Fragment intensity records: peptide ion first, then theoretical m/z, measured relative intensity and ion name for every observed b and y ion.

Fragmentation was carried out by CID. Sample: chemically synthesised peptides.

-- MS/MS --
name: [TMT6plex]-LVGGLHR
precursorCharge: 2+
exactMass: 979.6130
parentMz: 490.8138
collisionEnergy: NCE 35
Product m/z, INTENSITY [%], Ion
175.119, 22, y1
241.645, 21, y4 2+
312.178, 6, y2
319.690, 25, y6 2+
343.254, 26, b1
403.758, 100, b6 2+
425.262, 2, y3
442.323, 13, b2
499.344, 3, b3
539.305, 10, y5
556.366, 8, b4
638.373, 20, y6
669.450, 41, b5
806.509, 47, b6

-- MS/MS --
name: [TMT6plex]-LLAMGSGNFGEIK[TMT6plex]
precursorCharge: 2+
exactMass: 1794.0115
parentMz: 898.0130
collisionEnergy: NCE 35
Product m/z, INTENSITY [%], Ion
343.254, 55, b1
376.276, 49, y1
456.338, 68, b2
489.360, 47, y2
527.375, 97, b3
618.402, 9, y3
658.416, 57, b4
675.424, 41, y4
715.437, 27, b5
726.890, 3, y12 2+
802.469, 28, b6
822.492, 29, y5
859.491, 12, b7
936.535, 18, y6
973.534, 29, b8
993.557, 40, y7
1080.589, 31, y8
1120.602, 26, b9
1137.610, 100, y9
1177.624, 8, b10
1268.651, 63, y10
1306.666, 47, b11
1339.688, 62, y11
1419.750, 27, b12
1452.772, 43, y12

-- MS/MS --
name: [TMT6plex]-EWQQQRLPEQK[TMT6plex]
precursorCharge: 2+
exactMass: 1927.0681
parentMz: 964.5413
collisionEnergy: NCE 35
Product m/z, INTENSITY [%], Ion
359.213, 11, b1
376.276, 15, y1
504.334, 33, y2
543.288, 3, b6 2+
545.292, 9, b2
599.830, 2, b7 2+
628.370, 2, y8 2+
633.377, 3, y3
648.357, 1, b8 2+
673.351, 14, b3
692.399, 4, y9 2+
712.878, 20, b9 2+
730.430, 100, y4
776.907, 18, b10 2+
785.439, 100, y10 2+
801.409, 9, b4
843.514, 34, y5
929.468, 12, b5
999.615, 14, y6
1085.569, 30, b6
1127.673, 10, y7
1198.653, 44, b7
1255.732, 11, y8
1295.706, 3, b8
1383.791, 9, y9
1424.748, 46, b9
1552.807, 24, b10
1569.870, 20, y10

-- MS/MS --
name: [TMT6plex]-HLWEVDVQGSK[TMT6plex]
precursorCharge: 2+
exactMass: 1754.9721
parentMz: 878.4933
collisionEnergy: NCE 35
Product m/z, INTENSITY [%], Ion
367.229, 35, b1
376.276, 12, y1
463.308, 18, y2
480.313, 47, b2
481.279, 5, y7 2+
520.329, 31, y3
638.840, 6, y9 2+
648.388, 29, y4
666.393, 25, b3
690.859, 2, b10 2+
695.382, 2, y10 2+
747.456, 100, y5
795.435, 50, b4
862.483, 40, y6
894.503, 24, b5
961.552, 42, y7
1009.530, 91, b6
1090.594, 35, y8
1108.599, 22, b7
1236.657, 22, b8
1276.673, 79, y9
1293.679, 12, b9
1380.711, 7, b10
1389.758, 46, y10